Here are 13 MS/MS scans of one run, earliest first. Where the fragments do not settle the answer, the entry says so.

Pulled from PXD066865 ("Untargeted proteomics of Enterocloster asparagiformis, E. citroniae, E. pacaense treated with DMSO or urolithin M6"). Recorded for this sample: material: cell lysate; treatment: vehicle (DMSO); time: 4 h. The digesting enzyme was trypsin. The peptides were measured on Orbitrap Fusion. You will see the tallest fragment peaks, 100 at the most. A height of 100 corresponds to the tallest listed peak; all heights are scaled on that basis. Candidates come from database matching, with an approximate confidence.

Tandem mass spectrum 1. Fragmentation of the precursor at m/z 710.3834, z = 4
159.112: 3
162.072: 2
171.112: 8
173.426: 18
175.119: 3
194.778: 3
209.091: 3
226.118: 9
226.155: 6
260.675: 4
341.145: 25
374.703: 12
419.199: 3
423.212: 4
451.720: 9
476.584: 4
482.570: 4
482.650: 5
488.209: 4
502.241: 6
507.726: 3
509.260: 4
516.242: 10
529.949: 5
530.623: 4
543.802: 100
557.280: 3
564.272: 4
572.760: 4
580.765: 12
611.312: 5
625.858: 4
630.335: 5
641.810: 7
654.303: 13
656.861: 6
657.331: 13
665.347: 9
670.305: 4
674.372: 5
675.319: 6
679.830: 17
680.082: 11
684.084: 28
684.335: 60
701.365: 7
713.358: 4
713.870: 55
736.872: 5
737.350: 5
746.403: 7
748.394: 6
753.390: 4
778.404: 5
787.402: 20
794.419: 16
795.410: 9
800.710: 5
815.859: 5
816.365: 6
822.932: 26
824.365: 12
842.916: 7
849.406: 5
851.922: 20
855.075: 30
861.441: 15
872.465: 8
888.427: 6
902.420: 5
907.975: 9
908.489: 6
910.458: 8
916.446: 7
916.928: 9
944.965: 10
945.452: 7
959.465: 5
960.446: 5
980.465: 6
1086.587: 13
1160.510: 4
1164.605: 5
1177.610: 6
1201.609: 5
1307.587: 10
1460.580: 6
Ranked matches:
* EKPQQAEVIAVGPGGVIEGKEVTM[+15.9949]QVK with an M+1 precursor | moderate, 80%
* none of these | very low, 20%
Measured neutral mass: 2837.504 Da (M+1 peak)
Interpreted peaks: y15 3+ = 529.949; b5 = 611.312; y11-H2O 2+ = 630.335; y15 2+ = 794.419; y16 2+ = 822.932; y17 2+ = 872.465; b8 = 910.458

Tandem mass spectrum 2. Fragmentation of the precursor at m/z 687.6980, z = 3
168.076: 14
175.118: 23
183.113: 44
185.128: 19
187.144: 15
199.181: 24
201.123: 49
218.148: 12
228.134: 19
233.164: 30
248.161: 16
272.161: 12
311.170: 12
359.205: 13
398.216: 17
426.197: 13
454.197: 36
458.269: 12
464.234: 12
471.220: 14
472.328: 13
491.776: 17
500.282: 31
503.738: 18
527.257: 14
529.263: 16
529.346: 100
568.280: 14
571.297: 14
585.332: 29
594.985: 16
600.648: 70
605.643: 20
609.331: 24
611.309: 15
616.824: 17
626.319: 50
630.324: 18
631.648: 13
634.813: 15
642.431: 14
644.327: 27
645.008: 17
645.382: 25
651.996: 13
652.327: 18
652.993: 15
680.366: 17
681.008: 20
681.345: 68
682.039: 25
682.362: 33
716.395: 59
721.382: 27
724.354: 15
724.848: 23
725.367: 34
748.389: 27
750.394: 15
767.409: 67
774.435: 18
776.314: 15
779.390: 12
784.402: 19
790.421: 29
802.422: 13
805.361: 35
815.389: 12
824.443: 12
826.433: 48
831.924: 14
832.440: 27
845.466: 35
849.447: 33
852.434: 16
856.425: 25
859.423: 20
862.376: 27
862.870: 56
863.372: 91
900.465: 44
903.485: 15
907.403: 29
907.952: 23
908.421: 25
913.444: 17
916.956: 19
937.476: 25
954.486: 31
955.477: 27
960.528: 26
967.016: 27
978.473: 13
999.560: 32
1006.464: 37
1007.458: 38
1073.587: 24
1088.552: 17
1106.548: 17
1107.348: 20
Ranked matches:
* FIHEVKEGQFAEAAATIAK with an M+1 precursor | very high, 99%
Molecular formula: C94H146N24O28; Calculated mass: 2059.0738 Da; Backbone bonds with an ion: 9 of 18; Measured neutral mass: 2060.072 Da (M+1 peak); Order not fixed by the main ion series: F1-I2, K6-F10, A15-I17, A18-K19
Interpreted peaks: y2-NH3 = 201.123; y2 = 218.148; a2 = 233.164; b3 = 398.216; b4 = 527.257; b5 = 626.319; b11-H2O 2+ = 634.813; y7 = 645.382; prec-H2O 3+ = 681.345; y15 2+ = 767.409; y8 = 774.435; b14 2+ = 779.390; y16 2+ = 831.924; y9 = 845.466; b16-H2O 2+ = 856.425; y17 2+ = 900.465; b17-NH3 2+ = 913.444

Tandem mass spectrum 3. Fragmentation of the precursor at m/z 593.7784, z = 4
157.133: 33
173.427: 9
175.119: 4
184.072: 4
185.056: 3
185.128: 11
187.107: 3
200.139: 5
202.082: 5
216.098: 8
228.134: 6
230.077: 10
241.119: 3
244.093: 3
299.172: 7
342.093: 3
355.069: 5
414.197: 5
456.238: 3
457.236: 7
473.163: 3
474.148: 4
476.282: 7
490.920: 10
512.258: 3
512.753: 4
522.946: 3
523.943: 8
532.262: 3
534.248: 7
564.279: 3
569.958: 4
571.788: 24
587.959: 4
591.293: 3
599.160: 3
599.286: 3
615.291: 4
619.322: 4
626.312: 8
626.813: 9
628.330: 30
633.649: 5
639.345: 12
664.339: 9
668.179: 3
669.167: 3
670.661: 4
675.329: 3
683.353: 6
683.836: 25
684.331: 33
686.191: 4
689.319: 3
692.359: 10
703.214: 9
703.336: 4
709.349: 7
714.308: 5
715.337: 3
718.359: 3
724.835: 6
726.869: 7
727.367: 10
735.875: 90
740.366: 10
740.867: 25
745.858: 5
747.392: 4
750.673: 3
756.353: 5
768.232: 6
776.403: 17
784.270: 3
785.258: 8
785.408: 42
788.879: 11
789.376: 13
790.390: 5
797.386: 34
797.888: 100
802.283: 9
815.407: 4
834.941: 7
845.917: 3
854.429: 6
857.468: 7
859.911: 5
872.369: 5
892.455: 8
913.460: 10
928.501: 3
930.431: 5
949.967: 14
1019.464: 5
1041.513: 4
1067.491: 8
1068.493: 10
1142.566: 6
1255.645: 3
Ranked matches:
* NDNEDDVVSQLTQHHYSITR with an M+1 precursor | very high, 99%
Molecular formula: C98H151N31O38; Calculated mass: 2370.0836 Da; Backbone bonds with an ion: 15 of 19; Measured neutral mass: 2371.084 Da (M+1 peak); Order not fixed by the main ion series: N1-D2, N3-E4, S17-T19
Interpreted peaks: y1 = 175.119; int VS = 187.107; a2 = 202.082; int SQ = 216.098; b2 = 230.077; int NE = 244.093; y7 2+ = 457.236; b4 = 473.163; int DNED = 474.148; y4 = 476.282; y12 3+ = 490.920; y8-H2O 2+ = 512.258; y8-NH3 2+ = 512.753; y13 3+ = 523.943; y9 2+ = 571.788; y10-H2O 2+ = 619.322; y10 2+ = 628.330; y16 3+ = 633.649; y5 = 639.345; y11-H2O 2+ = 683.353; b6-NH3 = 686.191; y11 2+ = 692.359; b6 = 703.214; y12-H2O 2+ = 726.869; y12-NH3 2+ = 727.367; y12 2+ = 735.875; y6 = 776.403; b7-H2O = 784.270; b7-NH3 = 785.258; y13 2+ = 785.408; b7 = 802.283; y14 2+ = 834.941; y15 2+ = 892.455; y7 = 913.460; y16 2+ = 949.967; y8 = 1041.513; y9 = 1142.566; y10 = 1255.645

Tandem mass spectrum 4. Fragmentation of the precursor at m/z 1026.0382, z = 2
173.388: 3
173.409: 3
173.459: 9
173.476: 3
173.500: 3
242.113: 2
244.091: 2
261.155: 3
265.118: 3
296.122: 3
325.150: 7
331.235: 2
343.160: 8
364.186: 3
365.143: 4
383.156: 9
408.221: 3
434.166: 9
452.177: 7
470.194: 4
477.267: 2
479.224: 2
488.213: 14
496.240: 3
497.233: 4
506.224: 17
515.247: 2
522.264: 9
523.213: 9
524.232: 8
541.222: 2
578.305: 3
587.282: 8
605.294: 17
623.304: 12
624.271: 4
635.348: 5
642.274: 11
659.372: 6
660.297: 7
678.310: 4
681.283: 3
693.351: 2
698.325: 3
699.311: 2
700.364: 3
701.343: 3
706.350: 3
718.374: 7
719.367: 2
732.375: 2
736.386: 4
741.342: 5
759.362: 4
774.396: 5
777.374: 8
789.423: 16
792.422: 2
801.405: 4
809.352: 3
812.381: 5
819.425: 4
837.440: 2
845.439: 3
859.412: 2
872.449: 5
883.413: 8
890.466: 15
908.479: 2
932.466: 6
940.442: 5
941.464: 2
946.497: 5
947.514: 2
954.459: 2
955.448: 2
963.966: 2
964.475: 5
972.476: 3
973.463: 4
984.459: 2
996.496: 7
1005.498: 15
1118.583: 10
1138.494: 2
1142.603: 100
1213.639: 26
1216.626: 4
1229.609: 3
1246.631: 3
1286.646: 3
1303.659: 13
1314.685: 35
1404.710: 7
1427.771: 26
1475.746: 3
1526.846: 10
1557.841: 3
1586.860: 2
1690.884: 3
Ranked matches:
* SATTYVITAPLSADQEAAIK with an M+1 precursor | very high, 99%
Molecular formula: C90H148N22O32; Calculated mass: 2049.0630 Da; Backbone bonds with an ion: 11 of 19; Measured neutral mass: 2050.062 Da (M+1 peak); Order not fixed by the main ion series: S1-A2, T3-Y5, P10-L11, Q15-A17, A18-K20
Interpreted peaks: b3-H2O = 242.113; int DQ = 244.091; int TY = 265.118; y3 = 331.235; b4-H2O = 343.160; int TYV = 364.186; int TYVI = 477.267; a5 = 496.240; b5-H2O = 506.224; b5 = 524.232; b6-H2O = 605.294; b6 = 623.304; y6 = 659.372; b7-H2O = 718.374; b7 = 736.386; y7 = 774.396; b8-H2O = 819.425; b8 = 837.440; y8 = 845.439; b9-H2O = 890.466; b9 = 908.479; y9 = 932.466; y18 2+ = 946.497; y11 = 1142.603; y12 = 1213.639; y13 = 1314.685; y14 = 1427.771; y15 = 1526.846

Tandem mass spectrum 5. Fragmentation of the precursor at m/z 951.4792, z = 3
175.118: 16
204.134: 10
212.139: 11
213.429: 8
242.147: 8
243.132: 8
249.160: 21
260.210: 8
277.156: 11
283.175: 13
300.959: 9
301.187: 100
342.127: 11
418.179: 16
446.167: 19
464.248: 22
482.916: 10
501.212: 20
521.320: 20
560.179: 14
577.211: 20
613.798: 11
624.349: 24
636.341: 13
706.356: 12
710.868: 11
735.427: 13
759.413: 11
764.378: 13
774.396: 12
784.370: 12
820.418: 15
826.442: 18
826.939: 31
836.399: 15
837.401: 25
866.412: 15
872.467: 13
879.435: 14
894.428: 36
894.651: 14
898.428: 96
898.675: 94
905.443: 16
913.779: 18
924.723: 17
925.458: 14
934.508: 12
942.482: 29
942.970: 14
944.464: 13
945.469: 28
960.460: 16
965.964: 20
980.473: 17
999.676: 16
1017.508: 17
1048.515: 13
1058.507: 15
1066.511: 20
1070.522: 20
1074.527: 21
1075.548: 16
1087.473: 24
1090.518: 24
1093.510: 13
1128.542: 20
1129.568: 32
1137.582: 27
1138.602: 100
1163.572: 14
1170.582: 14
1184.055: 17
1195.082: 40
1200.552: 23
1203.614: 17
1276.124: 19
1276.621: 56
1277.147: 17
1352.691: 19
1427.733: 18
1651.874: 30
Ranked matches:
* LGNC[+58.0055]MPLYHIPVGTQVHNIELYPGK with an M+1 precursor | moderate, 75%
* LGNC[+58.0055]MPLYHIPVGTQ[+0.9840]VHNIELYPGK | very low, 5%
* none of these | very low, 20%
A deamidated peptide is hard to tell from a heavier isotope of the unmodified one.
Measured neutral mass: 2851.416 Da (M+1 peak)
Interpreted peaks (first sequence): y2 = 204.134; y3-H2O = 283.175; y3 = 301.187; b4 = 446.167; y4 = 464.248; b5-NH3 = 560.179; b5 = 577.211; y15 2+ = 826.442; y15 2+ isotope = 826.939; prec-NH3 3+ = 945.469; b9 = 1087.473; b10 = 1200.552; b22 2+ = 1276.124; b22 2+ isotope = 1276.621; y15 = 1651.874

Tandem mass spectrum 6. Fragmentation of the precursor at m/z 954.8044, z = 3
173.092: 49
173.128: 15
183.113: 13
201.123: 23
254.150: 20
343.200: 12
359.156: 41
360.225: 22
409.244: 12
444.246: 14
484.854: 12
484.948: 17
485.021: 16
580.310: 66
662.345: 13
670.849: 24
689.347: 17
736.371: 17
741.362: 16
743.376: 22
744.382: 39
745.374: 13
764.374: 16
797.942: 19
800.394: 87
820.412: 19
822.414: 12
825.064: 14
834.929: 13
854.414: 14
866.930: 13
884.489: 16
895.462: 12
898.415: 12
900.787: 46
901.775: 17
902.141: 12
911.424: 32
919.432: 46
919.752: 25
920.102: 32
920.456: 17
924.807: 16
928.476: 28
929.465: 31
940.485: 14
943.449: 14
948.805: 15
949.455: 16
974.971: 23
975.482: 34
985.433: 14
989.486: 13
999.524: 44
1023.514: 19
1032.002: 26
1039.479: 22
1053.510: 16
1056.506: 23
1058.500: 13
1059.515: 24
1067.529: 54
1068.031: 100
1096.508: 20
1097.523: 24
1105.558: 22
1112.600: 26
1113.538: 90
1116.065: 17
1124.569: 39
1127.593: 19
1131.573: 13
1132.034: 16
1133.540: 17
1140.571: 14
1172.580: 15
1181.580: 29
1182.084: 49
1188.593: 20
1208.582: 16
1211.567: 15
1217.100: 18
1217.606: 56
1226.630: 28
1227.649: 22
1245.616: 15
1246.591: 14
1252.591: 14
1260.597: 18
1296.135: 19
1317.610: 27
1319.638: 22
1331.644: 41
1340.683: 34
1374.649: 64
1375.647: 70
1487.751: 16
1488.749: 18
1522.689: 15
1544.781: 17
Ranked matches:
* VTASQIRQDLNNFGGFGQQGYGYNVK with an M+1 precursor | very high, 99%
Molecular formula: C126H189N37O40; Calculated mass: 2860.3893 Da; Backbone bonds with an ion: 15 of 25; Measured neutral mass: 2861.391 Da (M+1 peak); Order not fixed by the main ion series: V1-T2, A3-Q8, G22-Y23, N24-K26
Interpreted peaks: a2 = 173.128; b2-H2O = 183.113; b2 = 201.123; b3-H2O = 254.150; y3-NH3 = 343.200; y3 = 360.225; y5 = 580.310; b12-NH3 2+ = 662.345; b12 2+ = 670.849; y6 = 743.376; b13 2+ = 744.382; b14-NH3 2+ = 764.374; y7 = 800.394; b8 = 884.489; y8-NH3 = 911.424; prec-NH3 3+ = 948.805; b9 = 999.524; y9-NH3 = 1039.479; y9 = 1056.506; y10-NH3 = 1096.508; b10 = 1112.600; y10 = 1113.538; b11 = 1226.630; y11 = 1260.597; y12 = 1317.610; b12 = 1340.683; y13 = 1374.649; y13 isotope = 1375.647; b13 = 1487.751; b13 isotope = 1488.749; b14 = 1544.781

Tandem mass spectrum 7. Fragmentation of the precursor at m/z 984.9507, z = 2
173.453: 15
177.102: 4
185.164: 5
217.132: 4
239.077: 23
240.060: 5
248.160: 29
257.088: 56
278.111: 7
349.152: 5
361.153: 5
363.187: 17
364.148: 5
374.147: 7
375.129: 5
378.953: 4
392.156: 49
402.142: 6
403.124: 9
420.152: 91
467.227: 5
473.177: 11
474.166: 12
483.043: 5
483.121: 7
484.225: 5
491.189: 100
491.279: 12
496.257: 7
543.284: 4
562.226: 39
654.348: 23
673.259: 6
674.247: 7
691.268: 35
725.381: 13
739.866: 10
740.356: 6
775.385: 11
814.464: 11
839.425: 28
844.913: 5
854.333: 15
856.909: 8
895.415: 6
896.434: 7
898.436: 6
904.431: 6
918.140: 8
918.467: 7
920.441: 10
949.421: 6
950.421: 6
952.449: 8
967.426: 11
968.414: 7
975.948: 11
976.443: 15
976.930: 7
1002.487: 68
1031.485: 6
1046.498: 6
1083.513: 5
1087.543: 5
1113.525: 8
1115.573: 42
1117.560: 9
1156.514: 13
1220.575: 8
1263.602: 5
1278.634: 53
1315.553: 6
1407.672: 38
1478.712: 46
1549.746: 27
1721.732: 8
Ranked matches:
* [+27.9949]-NNYAAEYIYNAYKDTK | moderate, 65%
* none of these | very low, 35%
Measured neutral mass: 1967.887 Da
Interpreted peaks: b2-H2O = 239.077; b2-NH3 = 240.060; y2 = 248.160; b2 = 257.088; int NY = 278.111; int NYA = 349.152; y3 = 363.187; int AEY = 364.148; a3 = 392.156; b3-H2O = 402.142; b3-NH3 = 403.124; b3 = 420.152; b4-H2O = 473.177; b4-NH3 = 474.166; b4 = 491.189; y4 = 491.279; b5 = 562.226; y5 = 654.348; b6-H2O = 673.259; b6-NH3 = 674.247; b6 = 691.268; y6 = 725.381; y12 2+ = 739.866; y13 2+ = 775.385; y7 = 839.425; b7 = 854.333; y14 2+ = 856.909; b8 = 967.426; prec-H2O 2+ = 975.948; prec-NH3 2+ = 976.443; y8 = 1002.487; y9 = 1115.573; y10 = 1278.634; b11 = 1315.553; y11 = 1407.672; y12 = 1478.712; y13 = 1549.746; b14 = 1721.732

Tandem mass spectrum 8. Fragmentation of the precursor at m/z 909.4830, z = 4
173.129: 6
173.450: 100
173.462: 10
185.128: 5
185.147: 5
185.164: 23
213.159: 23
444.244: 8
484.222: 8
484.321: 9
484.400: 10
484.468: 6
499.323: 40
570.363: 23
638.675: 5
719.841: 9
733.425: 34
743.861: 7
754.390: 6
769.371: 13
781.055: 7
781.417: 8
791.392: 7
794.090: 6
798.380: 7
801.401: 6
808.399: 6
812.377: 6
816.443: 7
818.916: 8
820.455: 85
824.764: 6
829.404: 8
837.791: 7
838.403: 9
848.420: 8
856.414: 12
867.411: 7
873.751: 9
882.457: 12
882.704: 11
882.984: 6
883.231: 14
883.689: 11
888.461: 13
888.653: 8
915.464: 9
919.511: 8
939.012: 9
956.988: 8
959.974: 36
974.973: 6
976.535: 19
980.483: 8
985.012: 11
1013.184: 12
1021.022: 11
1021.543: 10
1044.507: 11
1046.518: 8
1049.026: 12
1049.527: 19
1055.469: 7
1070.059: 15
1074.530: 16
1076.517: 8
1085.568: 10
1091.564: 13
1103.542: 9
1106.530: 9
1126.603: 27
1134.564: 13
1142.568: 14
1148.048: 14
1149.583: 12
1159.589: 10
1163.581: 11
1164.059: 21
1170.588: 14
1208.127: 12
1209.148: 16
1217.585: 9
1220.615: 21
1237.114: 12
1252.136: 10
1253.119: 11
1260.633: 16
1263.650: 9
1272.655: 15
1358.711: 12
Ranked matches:
* VLYPDDISLKDKIHTVATEIYGADGVSYAPAALK with an M+1 precursor | high, 90%
Molecular formula: C166H261N39O52; Calculated mass: 3632.8978 Da; Backbone bonds with an ion: 12 of 33; Measured neutral mass: 3633.903 Da (M+1 peak); Order not fixed by the main ion series: V1-L2, Y3-E19, P30-K34
Interpreted peaks: a2 = 185.164; b2 = 213.159; int SLKD = 444.244; y5 = 499.323; y6 = 570.363; y7 = 733.425; y8 = 820.455; b22 3+ = 824.764; y9 = 919.511; y10 = 976.535; b19 2+ = 1070.059; y11-NH3 = 1074.530; y11 = 1091.564; b20 2+ = 1126.603; b21 2+ = 1208.127; y24-NH3 2+ = 1237.114; b23-NH3 2+ = 1263.650

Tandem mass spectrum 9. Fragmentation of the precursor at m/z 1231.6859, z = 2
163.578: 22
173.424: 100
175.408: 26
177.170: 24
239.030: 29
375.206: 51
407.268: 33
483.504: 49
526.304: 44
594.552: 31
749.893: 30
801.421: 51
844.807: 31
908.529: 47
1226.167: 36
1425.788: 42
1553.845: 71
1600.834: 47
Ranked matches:
* VQNAIPLRGFETVQPIYQFLK with an M+1 precursor | low, 60%
* none of these | low, 40%
Measured neutral mass: 2461.357 Da (M+1 peak)
Interpreted peaks: y3 = 407.268; b5 = 526.304; y7 = 908.529; b13 = 1425.788; b14 = 1553.845

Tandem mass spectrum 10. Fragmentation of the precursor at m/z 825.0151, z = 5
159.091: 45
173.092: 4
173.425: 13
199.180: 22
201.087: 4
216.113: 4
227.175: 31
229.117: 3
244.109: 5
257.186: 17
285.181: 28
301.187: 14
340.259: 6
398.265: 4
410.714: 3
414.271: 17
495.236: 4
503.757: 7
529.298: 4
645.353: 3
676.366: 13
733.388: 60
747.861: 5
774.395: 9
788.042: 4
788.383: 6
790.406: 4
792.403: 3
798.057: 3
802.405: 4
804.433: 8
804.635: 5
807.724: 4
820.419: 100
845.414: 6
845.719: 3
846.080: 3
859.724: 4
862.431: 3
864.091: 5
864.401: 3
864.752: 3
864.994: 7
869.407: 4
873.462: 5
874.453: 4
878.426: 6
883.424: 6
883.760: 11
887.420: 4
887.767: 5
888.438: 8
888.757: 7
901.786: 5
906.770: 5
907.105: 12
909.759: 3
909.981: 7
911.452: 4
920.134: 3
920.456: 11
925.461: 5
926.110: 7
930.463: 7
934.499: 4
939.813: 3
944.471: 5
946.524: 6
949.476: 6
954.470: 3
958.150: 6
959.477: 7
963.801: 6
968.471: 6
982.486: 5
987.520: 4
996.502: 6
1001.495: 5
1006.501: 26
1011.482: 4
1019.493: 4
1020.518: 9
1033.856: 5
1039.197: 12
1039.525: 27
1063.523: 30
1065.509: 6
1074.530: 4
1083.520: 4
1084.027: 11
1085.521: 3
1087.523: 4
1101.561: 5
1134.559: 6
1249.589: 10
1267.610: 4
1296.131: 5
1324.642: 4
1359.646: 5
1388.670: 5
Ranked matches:
* LLLPVDHVEGK[+58.0055]EFSNDTEHKVVDVIDAGWSGFDIGPK | very low, 20%
* LLLPVDHVEGKEFSNDTEHK[+58.0055]VVDVIDAGWSGFDIGPK | very low, 10%
* none of these | moderate, 70%
Same sequence; the site is what is uncertain.
Measured neutral mass: 4120.039 Da
Interpreted peaks (first sequence): imm. W = 159.091; a2 = 199.180; int GW-CO = 216.113; b2 = 227.175; int VE = 229.117; int GW = 244.109; y3 = 301.187; b3 = 340.259; y8 2+ = 410.714; y4 = 414.271; y9-NH3 2+ = 495.236; y9 2+ = 503.757; y5 = 529.298; y6 = 676.366; y7 = 733.388; y8-H2O = 802.405; y8 = 820.419; b17-NH3 2+ = 968.471; b26 3+ = 996.502; y9 = 1006.501; b28 3+ = 1039.197; b28 3+ isotope = 1039.525; y10 = 1063.523; y11 = 1134.559; y12 = 1249.589

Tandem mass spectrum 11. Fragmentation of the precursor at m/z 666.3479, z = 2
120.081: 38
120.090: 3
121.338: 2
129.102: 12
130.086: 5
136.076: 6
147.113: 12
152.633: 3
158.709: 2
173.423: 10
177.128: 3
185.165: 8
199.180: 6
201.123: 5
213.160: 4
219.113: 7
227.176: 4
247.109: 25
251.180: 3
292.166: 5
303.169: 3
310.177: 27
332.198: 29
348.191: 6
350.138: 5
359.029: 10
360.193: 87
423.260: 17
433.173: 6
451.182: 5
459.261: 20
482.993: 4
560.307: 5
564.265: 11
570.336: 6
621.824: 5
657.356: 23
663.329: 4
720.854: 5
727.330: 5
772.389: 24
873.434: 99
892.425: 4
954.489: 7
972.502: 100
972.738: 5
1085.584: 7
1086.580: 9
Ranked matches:
* [+27.9949]-AFIVTDSFLYK | high, 90%
Molecular formula: C65H94N12O18; Calculated mass: 1330.6809 Da; Mass error: +0.3 ppm; Backbone bonds with an ion: 9 of 10; Measured neutral mass: 1330.681 Da; Order not fixed by the main ion series: A1-F2
Interpreted peaks: imm. F = 120.081; y1-H2O = 129.102; y1-NH3 = 130.086; imm. Y = 136.076; y1 = 147.113; int IV-CO = 185.165; int VT = 201.123; int IV = 213.160; a2 = 219.113; b2 = 247.109; y2-H2O = 292.166; y2 = 310.177; a3 = 332.198; int SFL = 348.191; int DSF = 350.138; b3 = 360.193; y3 = 423.260; int TDSF = 451.182; b4 = 459.261; b5 = 560.307; y4 = 570.336; y5 = 657.356; y6 = 772.389; y7 = 873.434; y8-H2O = 954.489; y8 = 972.502; y9 = 1085.584; y9 isotope = 1086.580

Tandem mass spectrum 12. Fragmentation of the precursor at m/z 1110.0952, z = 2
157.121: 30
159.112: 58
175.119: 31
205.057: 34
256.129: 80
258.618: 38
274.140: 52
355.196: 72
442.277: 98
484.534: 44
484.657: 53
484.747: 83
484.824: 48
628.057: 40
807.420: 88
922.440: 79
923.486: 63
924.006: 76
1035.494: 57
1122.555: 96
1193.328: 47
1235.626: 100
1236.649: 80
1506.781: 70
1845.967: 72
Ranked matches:
* SVSVPLETGILSIDSMFPIGR with an M+1 precursor | high, 90%
Molecular formula: C99H164N24O31S; Calculated mass: 2217.1715 Da; Backbone bonds with an ion: 9 of 20; Measured neutral mass: 2218.176 Da (M+1 peak); Order not fixed by the main ion series: S1-S3, P5-E7, T8-I10, S12-I13, S15-F17, P18-G20
Interpreted peaks: a2 = 159.112; y1 = 175.119; b3-H2O = 256.129; b3 = 274.140; b4-H2O = 355.196; y4 = 442.277; y7 = 807.420; y8 = 922.440; y17 2+ = 923.486; y10 = 1122.555; y11 = 1235.626; y14 = 1506.781; y17 = 1845.967

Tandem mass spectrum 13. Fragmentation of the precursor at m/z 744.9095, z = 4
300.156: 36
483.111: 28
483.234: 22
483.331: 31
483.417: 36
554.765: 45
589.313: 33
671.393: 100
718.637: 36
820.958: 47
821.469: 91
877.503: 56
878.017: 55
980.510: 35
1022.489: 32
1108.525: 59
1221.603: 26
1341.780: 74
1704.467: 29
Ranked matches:
* LYRPFC[+58.0055]AQALIDAIPDTVKVISVLDR with an M+2 precursor | low, 60%
* none of these | low, 40%
Measured neutral mass: 2975.609 Da (M+2 peak)
Interpreted peaks: int IDA = 300.156; b9 2+ = 554.765; y12 2+ = 671.393; y15 2+ = 820.958; y16 2+ = 877.503; b9 = 1108.525; b10 = 1221.603; y12 = 1341.780